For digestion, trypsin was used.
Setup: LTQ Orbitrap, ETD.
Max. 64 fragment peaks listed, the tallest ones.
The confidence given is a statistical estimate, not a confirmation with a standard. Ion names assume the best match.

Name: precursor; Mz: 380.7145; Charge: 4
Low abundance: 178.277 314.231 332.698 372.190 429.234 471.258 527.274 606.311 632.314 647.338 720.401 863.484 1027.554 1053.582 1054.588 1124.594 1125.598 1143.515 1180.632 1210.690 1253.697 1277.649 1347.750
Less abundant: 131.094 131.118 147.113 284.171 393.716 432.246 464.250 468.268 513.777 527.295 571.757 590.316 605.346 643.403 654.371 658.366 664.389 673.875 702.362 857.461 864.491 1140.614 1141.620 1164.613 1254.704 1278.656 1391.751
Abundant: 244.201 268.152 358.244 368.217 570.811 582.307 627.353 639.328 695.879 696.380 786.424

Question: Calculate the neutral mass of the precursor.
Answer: Taking the proton mass 1.00728 off the m/z and then multiplying by 4 gives 1518.829 Da.

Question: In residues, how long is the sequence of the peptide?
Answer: Peptide length = 13 residues.

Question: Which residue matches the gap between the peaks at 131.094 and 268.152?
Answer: Spacing 137.058 -> histidine (H), residue mass 137.059.

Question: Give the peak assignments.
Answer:
ion	m/z
y1+ +K	147.11
y2+ +H	284.17
z1+ +K	131.09
z2+ +H	268.15
z4+ +SL	468.27
z6+ +VP	664.39
z6++	332.70
z7++ +A	368.22
z8+ +Q	863.48
z8++	432.25
z9++ +Y	513.78
z10++ +H	582.31
z11+ +N	1277.65
z11++	639.33
c1+ +L	131.12
c2+ +L	244.20
c3+ +N	358.24
c5+ +HY	658.37
c6+ +Q	786.42
c6++	393.72
c7+ +A	857.46
c7++	429.23
c9+ +VP	1053.58
c9++	527.30
c10+ +S	1140.61
c10++	570.81
c11+ +L	1253.70
c11++	627.35
c12++ +H	695.88
z8+H+	864.49
z9+H+	1027.55
z10+H+	1164.61
z11+H+	1278.66
c12++ isotope	696.38

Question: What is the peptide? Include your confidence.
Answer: LLNHYQAVPSLHK
Probability correct: 99%

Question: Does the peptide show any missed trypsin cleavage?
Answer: Zero missed sites.

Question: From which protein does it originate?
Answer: Exostosin-like 2 (Extl2, Q9ES89), residues 83 to 95.

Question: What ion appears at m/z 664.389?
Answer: m/z 664.389 is labelled z6+, which refers to the last 6 residues (VPSLHK), charge 1+.